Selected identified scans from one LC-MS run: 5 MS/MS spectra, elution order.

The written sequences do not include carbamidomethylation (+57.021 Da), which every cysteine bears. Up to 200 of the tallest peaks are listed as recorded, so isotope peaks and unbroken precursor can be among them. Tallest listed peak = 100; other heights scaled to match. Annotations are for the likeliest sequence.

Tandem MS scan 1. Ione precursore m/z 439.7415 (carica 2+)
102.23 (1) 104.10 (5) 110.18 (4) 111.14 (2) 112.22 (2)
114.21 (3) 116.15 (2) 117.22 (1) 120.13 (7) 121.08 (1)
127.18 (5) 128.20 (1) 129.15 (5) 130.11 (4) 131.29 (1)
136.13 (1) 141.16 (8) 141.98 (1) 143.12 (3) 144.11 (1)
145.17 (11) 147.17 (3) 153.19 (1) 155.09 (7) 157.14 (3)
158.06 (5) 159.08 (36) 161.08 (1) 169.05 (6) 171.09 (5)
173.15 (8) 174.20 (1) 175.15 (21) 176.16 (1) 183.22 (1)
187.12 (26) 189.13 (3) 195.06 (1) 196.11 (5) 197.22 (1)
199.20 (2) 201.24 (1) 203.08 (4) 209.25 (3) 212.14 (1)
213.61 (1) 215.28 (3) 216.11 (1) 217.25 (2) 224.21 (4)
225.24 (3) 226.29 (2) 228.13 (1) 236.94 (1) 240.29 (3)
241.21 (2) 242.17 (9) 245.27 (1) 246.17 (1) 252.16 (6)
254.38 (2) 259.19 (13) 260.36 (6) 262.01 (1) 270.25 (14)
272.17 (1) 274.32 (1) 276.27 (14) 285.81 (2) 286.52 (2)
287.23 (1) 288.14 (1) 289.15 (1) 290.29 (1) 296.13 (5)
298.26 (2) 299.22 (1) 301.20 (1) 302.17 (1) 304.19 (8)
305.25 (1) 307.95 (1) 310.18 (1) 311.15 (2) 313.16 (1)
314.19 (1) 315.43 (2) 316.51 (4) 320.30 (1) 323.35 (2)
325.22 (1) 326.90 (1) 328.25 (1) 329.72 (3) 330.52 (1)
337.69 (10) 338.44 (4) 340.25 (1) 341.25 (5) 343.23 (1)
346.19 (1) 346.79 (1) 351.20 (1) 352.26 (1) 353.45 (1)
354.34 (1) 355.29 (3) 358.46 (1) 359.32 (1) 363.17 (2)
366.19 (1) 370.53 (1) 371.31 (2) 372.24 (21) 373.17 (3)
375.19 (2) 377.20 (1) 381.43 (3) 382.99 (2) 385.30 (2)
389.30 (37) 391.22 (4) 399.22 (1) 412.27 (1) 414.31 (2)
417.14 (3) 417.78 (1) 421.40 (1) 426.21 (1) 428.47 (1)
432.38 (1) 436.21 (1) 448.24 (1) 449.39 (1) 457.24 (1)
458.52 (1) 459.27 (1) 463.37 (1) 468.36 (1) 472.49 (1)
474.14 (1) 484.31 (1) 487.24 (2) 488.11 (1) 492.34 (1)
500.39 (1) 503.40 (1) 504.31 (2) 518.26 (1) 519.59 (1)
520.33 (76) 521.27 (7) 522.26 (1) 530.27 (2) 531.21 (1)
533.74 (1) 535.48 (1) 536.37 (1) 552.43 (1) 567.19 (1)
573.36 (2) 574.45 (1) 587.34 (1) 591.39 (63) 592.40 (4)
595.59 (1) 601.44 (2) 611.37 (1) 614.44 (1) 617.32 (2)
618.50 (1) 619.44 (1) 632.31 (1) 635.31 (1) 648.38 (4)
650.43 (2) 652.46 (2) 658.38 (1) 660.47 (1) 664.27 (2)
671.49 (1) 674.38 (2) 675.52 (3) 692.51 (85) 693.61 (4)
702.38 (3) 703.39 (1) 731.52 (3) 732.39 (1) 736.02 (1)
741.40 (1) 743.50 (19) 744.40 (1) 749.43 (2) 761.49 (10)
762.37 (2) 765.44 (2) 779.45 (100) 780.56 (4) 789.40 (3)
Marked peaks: M immonium = 104.10; y1-H2O = 157.14; a2 = 159.08; b2-H2O = 169.05; y1 = 175.15; b2 = 187.12; y2-NH3 = 259.19; b3-H2O = 270.25; y2 = 276.27; y6-H2O 2+ = 337.69; b4-H2O = 341.25; y3-NH3 = 372.24; y3-NH3 isotope = 373.17; y3 = 389.30; y4 = 520.33; y4 isotope = 521.27; y5 = 591.39; y5 isotope = 592.40; y6-H2O = 674.38; y6 = 692.51; y6 isotope = 693.61; y7-H2O = 761.49; y7 = 779.45; y7 isotope = 780.56
Likeliest peptide: VSTAMLTR
Match confidence: very high, 99%
Intensity explained: 61%

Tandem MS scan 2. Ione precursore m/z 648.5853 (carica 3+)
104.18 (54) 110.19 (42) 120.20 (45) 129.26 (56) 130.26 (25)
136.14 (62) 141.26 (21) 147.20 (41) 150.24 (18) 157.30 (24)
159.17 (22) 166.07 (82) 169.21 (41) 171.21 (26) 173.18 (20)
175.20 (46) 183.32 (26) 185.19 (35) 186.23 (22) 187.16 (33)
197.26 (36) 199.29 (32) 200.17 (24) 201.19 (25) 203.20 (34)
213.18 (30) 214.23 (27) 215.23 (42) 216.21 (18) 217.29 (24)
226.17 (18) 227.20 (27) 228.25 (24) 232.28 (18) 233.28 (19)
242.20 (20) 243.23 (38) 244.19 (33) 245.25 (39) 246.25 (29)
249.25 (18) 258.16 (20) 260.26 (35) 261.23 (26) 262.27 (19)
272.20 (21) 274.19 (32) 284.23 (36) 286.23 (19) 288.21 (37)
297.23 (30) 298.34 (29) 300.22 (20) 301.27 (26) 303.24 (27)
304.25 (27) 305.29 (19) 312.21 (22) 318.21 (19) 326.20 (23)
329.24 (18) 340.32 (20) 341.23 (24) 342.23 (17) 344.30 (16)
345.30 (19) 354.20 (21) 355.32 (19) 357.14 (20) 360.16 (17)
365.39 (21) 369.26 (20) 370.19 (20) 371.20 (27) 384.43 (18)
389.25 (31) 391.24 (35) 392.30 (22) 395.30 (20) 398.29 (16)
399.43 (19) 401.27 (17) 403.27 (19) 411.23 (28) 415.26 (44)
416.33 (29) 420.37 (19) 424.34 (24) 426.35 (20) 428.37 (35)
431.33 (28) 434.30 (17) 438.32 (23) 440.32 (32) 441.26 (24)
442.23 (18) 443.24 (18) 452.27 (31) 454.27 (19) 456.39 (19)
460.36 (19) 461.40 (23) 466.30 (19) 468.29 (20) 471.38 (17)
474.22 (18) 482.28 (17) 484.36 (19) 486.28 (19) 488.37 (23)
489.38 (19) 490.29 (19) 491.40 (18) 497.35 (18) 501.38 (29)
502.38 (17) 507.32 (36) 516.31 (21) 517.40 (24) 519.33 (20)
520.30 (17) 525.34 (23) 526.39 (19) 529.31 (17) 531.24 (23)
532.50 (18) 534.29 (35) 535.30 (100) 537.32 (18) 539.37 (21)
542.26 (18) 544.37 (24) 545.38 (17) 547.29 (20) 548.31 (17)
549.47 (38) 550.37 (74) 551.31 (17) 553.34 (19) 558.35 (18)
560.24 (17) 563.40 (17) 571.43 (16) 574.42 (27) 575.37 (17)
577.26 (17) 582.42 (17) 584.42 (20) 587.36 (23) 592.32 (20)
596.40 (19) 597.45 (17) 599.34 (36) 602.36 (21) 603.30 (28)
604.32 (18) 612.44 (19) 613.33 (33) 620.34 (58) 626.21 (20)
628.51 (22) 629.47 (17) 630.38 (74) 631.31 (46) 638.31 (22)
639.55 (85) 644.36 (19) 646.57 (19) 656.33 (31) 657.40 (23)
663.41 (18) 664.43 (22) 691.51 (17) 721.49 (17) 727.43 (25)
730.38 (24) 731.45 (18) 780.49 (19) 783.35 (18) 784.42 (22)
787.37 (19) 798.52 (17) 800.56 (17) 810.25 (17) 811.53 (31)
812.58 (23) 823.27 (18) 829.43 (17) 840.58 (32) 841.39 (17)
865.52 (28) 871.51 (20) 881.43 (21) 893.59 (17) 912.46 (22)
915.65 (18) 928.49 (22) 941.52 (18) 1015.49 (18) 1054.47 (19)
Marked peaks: M immonium = 104.18; y1 = 166.07; a2 = 175.20; b2 = 203.20; b3 = 274.19; y2 = 297.23; y3 = 354.20; b4 = 371.20; y4 = 411.23; b5 = 486.28; y5 = 542.26; y6 or b6 = 599.34; y7 or b7 = 656.33; b8 = 727.43; y8 = 787.37; b11 = 912.46
Likeliest peptide: SDAPDLGAAGGMGGMGGMGGMM[+15.9949]
Match confidence: high, 85%
Alternatives: something unlisted (very low, 15%)
Intensity explained: 10%

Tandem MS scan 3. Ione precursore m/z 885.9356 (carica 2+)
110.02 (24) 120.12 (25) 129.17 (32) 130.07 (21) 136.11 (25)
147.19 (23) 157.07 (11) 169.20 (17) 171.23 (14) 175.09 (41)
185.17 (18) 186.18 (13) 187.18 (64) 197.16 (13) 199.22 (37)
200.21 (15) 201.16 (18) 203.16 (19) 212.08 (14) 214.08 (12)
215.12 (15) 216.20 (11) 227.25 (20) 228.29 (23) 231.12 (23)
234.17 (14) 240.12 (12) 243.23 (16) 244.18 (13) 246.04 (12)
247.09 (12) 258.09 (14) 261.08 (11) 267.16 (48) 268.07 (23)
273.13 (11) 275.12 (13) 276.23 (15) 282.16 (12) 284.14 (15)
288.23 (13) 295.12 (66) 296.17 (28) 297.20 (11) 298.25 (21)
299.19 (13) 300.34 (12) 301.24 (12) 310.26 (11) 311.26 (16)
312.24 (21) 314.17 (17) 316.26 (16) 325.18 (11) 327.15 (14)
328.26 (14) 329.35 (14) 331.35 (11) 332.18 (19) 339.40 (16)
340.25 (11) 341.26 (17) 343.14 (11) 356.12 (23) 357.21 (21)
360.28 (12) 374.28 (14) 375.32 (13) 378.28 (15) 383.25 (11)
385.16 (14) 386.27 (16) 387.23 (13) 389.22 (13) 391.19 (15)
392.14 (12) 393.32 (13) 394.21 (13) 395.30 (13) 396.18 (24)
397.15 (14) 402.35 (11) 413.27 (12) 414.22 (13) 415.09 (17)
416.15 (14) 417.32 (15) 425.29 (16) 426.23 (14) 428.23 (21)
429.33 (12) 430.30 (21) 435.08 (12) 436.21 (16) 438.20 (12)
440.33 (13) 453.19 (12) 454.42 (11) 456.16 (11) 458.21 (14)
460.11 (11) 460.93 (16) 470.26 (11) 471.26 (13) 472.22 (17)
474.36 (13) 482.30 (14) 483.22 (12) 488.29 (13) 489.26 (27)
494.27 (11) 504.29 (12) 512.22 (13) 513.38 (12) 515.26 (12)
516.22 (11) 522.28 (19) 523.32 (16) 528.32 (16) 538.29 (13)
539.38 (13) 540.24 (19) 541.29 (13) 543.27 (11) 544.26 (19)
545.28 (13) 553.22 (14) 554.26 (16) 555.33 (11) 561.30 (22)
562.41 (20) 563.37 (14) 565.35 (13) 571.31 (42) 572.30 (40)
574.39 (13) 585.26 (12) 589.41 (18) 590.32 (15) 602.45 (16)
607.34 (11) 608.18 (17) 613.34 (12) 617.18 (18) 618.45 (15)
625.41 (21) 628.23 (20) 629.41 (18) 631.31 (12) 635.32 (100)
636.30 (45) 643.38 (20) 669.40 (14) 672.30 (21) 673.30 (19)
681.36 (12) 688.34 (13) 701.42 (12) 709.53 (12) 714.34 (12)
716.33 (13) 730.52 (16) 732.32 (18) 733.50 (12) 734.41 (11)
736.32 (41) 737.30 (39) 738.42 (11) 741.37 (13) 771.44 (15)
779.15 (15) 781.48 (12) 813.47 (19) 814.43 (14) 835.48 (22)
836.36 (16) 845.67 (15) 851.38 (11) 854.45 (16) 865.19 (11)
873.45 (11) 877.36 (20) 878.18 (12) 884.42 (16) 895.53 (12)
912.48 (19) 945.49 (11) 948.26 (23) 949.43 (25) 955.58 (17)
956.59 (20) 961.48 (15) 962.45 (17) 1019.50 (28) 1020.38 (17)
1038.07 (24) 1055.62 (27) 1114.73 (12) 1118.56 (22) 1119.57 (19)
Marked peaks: F immonium = 120.12; y1-H2O = 129.17; y1 = 147.19; a2 = 267.16; y2 = 276.23; b2 = 295.12; y3 = 391.19; b3 = 396.18; b4 = 453.19; a5 = 512.22; y4 = 538.29; b5 = 540.24; y5 = 635.32; y5 isotope = 636.30; y6 = 736.32; y7 = 835.48; y9 = 1019.50; y9 isotope = 1020.38; y10 or b11-H2O = 1118.56
Likeliest peptide: M[+15.9949]FTGSIVALVTPM[+15.9949]DEK
Match confidence: very high, 99%
Intensity explained: 17%

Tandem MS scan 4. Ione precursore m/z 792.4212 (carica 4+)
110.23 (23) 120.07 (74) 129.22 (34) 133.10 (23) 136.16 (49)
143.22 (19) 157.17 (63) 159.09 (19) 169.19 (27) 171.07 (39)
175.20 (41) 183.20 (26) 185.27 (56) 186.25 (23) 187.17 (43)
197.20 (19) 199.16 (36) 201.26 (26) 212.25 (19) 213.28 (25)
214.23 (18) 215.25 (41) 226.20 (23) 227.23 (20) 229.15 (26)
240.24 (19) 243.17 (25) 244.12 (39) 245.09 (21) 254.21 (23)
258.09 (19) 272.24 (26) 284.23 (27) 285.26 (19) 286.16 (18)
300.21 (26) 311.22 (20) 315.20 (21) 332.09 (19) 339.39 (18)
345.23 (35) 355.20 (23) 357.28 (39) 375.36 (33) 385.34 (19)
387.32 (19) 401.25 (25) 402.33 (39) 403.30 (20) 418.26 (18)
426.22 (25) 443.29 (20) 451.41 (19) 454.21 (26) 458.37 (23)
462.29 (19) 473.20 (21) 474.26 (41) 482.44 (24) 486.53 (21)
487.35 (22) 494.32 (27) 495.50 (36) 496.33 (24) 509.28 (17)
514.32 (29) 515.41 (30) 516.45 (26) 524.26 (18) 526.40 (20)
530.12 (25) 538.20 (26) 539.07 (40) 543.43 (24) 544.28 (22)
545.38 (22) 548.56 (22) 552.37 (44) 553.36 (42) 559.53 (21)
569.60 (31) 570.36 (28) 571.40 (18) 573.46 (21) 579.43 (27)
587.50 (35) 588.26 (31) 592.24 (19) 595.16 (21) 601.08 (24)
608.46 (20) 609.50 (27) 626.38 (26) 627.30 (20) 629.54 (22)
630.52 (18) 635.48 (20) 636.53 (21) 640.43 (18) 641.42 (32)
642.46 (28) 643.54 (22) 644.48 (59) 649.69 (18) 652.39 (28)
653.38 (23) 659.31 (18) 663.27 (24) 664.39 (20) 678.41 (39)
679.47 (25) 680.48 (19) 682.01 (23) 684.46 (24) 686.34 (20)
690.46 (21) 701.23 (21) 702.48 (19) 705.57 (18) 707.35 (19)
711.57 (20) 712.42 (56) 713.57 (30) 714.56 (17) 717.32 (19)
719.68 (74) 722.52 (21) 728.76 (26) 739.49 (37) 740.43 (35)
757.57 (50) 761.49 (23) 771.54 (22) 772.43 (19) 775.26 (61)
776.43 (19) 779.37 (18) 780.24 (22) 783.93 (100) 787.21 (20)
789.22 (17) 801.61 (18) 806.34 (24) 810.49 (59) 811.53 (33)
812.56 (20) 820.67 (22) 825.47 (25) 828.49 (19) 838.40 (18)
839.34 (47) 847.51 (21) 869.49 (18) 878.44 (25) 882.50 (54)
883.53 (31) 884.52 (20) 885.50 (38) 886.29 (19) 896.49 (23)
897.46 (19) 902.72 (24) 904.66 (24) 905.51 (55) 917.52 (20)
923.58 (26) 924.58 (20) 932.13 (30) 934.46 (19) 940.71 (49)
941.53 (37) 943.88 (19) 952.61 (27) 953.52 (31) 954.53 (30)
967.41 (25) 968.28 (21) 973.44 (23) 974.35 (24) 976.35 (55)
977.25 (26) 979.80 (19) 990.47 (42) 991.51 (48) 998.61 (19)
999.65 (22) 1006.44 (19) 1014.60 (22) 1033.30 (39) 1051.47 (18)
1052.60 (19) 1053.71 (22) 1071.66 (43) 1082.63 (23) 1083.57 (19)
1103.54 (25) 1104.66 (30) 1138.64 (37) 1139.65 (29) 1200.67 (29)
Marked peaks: H immonium = 110.23; y1-H2O = 157.17; y1 = 175.20; b3 = 229.15; y3 = 345.23; y4 = 402.33; y5 = 515.41; b11 2+ or b6-H2O = 552.37; b13 2+ = 644.48; y6 = 652.39; b7 = 707.35; y7 = 739.49; b16 2+ = 801.61; b8 = 806.34; y8 = 810.49; y8 isotope = 811.53; y16 2+ = 847.51; y9 = 923.58; y18 2+ = 940.71; y19 2+ = 976.35; b10 = 990.47; b11 = 1103.54; y11 = 1138.64; y11 isotope = 1139.65
Likeliest peptide: GNGVNQHVLAILAADQQADLSQLASHLGGLR
Match confidence: very high, 99%
Intensity explained: 16%

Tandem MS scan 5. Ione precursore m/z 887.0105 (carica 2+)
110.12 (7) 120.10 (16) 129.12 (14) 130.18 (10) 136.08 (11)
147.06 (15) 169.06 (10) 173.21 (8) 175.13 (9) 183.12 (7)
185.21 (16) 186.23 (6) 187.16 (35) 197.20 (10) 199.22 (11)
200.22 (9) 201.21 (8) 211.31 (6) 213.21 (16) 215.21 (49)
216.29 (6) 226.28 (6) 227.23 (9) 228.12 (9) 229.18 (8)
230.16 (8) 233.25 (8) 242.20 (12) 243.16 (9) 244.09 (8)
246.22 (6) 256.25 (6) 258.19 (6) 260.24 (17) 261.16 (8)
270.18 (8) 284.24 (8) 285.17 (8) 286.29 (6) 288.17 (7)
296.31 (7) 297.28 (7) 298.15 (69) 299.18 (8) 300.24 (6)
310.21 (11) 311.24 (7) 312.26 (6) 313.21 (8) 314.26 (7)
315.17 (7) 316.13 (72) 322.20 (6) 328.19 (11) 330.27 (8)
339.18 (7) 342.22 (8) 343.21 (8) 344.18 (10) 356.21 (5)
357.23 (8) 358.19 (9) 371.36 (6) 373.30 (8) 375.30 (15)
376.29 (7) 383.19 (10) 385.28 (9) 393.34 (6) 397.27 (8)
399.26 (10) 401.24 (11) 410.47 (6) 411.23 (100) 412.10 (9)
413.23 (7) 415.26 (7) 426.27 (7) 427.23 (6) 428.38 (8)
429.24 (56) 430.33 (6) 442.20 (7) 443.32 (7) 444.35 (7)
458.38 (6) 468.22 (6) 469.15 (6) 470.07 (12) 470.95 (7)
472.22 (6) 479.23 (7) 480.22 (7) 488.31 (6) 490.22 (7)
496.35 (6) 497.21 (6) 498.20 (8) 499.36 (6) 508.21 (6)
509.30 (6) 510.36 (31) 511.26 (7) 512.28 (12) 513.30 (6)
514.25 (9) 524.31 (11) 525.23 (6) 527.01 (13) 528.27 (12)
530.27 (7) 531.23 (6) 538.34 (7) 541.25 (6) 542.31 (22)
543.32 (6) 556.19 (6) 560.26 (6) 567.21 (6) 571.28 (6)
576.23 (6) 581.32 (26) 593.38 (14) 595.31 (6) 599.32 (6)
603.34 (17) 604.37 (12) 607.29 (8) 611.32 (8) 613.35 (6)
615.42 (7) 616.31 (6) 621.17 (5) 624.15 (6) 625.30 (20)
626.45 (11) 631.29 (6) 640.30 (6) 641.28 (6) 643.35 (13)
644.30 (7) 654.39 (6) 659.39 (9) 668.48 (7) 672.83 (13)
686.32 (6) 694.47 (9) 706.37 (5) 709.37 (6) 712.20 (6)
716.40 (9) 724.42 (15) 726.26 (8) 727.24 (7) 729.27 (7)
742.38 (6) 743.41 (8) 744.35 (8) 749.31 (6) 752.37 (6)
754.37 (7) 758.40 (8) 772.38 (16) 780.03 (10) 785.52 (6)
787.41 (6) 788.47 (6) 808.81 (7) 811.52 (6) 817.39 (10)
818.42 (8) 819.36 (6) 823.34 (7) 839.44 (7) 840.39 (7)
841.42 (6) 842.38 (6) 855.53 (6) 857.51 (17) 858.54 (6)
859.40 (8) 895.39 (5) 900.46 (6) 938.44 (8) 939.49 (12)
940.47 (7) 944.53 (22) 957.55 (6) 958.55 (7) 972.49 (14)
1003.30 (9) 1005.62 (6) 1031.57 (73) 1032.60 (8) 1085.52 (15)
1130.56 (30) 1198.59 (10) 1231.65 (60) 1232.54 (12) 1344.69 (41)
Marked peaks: H immonium = 110.12; y1-H2O = 129.12; Y immonium = 136.08; y1 = 147.06; a2 = 187.16; b2 = 215.21; y2-H2O = 242.20; y2 = 260.24; a3 = 288.17; b3-H2O = 298.15; b3 = 316.13; y3-NH3 = 356.21; y3 = 373.30; a4 = 401.24; b4-H2O = 411.23; b4-H2O isotope = 412.10; b4 = 429.24; b4 isotope = 430.33; y4 = 510.36; y4 isotope = 511.26; a5 = 514.25; b5-H2O = 524.31; b5 = 542.31; b5 isotope = 543.32; y5 = 581.32; a6 = 615.42; b6-H2O = 625.30; b6 = 643.35; b6 isotope = 644.30; y6 = 694.47; b7-H2O = 724.42; b7 = 742.38; y14 2+ = 780.03; b8-H2O = 811.52; y7 = 857.51; y7 isotope = 858.54; y8 = 944.53; y9 = 1031.57; y9 isotope = 1032.60; y10 = 1130.56; y11 = 1231.65; y11 isotope = 1232.54; y12 = 1344.69
Likeliest peptide: DVTIITVSSYIAHLLK
Match confidence: very high, 99%
Intensity explained: 44%

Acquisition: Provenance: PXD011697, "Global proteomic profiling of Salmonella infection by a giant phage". Sample origin: Salmonella phage SPN3US. Conditions of this sample: material: cells; medium: M9CA medium with glucose. The enzyme used for digestion was trypsin. Data acquired on Orbitrap Fusion Lumos. Fragment m/z values are accurate only to about 0.5.